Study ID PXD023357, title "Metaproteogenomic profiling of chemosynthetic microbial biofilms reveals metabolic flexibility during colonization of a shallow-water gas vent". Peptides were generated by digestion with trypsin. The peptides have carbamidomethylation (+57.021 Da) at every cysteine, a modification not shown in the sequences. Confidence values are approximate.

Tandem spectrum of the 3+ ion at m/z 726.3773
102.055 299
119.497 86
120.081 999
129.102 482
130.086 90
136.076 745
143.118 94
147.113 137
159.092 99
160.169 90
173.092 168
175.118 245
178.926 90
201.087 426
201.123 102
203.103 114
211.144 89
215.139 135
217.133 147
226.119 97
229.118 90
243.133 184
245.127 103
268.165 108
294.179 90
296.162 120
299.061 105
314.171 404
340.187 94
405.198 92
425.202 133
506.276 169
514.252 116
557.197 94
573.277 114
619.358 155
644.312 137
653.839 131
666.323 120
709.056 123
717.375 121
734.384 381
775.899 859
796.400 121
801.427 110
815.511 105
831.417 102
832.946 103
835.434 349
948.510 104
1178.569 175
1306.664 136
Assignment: EALEAIPFKDDLTDISMLR
Conf.: 99%
Modified residues: none
Chemical formula: C96H157N23O32S
Mass error: +0.7 ppm
Explained intensity: 60%
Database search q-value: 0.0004
Assignments:
a1 102.06
imm(F) 120.08
a2 173.09
y1 175.12
b2 201.09
int. IS 201.12
int. IP 211.14
int. LT 215.14
int. DL 229.12
int. LE 243.13
y4-NH3^2 245.13
b3-H2O 296.16
b3 314.17
b4-H2O 425.20
y4 506.28
b5 514.25
y5 619.36
y11^2 653.84
y6 734.38
y13^2 775.90
y7 835.43
y8 948.51
y10 1178.57
y11 1306.66